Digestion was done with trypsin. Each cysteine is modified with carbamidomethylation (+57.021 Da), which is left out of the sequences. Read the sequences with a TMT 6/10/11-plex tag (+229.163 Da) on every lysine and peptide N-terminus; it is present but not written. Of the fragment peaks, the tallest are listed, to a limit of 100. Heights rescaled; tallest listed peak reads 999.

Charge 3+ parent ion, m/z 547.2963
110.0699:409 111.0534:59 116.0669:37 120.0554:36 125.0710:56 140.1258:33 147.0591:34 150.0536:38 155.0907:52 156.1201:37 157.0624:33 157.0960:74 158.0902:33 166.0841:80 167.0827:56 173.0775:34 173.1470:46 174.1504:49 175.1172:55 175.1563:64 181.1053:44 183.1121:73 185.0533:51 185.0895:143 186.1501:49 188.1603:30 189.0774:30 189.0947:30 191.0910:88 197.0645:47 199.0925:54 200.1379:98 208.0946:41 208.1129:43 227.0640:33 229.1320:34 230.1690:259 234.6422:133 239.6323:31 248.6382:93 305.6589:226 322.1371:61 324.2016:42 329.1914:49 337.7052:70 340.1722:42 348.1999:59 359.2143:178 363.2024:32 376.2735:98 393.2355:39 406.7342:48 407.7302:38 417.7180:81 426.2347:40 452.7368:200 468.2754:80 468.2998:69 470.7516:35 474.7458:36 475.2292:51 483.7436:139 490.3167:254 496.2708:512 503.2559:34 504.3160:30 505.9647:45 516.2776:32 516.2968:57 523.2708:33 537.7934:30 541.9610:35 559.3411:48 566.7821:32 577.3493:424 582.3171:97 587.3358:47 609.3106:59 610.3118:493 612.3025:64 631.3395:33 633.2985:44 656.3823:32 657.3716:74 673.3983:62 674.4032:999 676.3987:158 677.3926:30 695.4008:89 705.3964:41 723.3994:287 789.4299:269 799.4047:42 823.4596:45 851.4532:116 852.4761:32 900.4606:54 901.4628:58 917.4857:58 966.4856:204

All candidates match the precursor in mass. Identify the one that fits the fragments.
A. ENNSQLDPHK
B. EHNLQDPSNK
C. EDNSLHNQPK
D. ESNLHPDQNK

Final answer: B, EHNLQDPSNK.

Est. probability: 99%
Fragment assignments: imm. H (110.07), int(PS-28) (157.10), int(PS-18) (167.08), int(PS) (185.09), intact tag (230.17), b2-18^2 (239.63), b2^2 (248.64), b3^2 (305.66), y4-17^2 (329.19), y4^2 (337.71), b1 (359.21), y1 (376.27), b5-17^2 (417.72), b5^2 (426.23), a2 (468.28), b6-18^2 (474.75), b6-17^2 (475.23), b6^2 (483.74), y2 (490.32), b2 (496.27), b7-18^2 (523.27), y3-18 (559.34), b8-18^2 (566.78), y3 (577.35), a3 (582.32), b3 (610.31), y4-18 (656.38), y4-17 (657.37), y4 (674.40), a4 (695.40), b4-18 (705.40), b4 (723.40), y5 (789.43), a5 (823.46), b5 (851.45), y6-17 (900.46), y6-17 13C (901.46), y6 (917.49), b6 (966.49)